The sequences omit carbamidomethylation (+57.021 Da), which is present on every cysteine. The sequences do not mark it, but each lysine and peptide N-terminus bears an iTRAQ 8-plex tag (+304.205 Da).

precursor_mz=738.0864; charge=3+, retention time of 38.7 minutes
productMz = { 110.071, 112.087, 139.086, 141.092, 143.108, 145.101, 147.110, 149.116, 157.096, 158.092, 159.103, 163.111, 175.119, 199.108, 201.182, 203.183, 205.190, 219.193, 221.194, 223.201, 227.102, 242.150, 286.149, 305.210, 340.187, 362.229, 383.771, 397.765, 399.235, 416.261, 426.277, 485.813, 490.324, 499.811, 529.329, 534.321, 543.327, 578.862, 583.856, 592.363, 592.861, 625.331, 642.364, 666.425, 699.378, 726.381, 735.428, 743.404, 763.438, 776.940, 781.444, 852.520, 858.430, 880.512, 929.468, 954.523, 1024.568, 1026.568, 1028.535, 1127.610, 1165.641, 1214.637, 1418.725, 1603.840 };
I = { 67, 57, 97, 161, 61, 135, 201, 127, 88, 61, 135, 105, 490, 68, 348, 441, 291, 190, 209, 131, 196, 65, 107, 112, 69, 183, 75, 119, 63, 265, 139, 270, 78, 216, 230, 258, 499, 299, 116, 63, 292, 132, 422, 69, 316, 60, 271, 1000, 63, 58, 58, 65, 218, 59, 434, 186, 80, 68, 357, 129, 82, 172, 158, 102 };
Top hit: GKGFSVVADTPELQR - 99%
Measured neutral mass: 2211.237 Da
Order taken from the database: P11-E12, L13-Q14
Labelled peaks: 743.404 y6, 543.327 b5++, 175.119 y1, 929.468 y8, 642.364 y5, 1028.535 y9, 592.861 b6++, 735.428 b9++, 416.261 y3, 534.321 b5-H2O++, 858.430 y7, 499.811 b4++, 227.102 PE internal, 362.229 b1, 1214.637 y11, 1418.725 y13, 426.277 b3++, 625.331 y5-NH3, 1127.610 y10, 397.765 b2++, 583.856 b6-H2O++, 305.210 whole tag, 286.149 y2-NH3, 340.187 PEL internal, 199.108 TP internal, 242.150 LQ internal, 399.235 y3-NH3, 158.092 y1-NH3, 726.381 y6-NH3, 776.940 b10-H2O++, 112.087 imm R-NH3

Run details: The material is from Capra hircus. Ovarian proteins extracted, trypsin digested, iTRAQ labelled and pooled; Easy-nLC 1200 C18 nano-LC (60 min gradient) coupled to Orbitrap Exploris 480, nano-ESI positive, data-dependent acquisition with HCD. Sample conditions: strain: Anhui white goat; material: ovary; itraq mix: prepubertal and pubertal ovaries. The protease here was trypsin.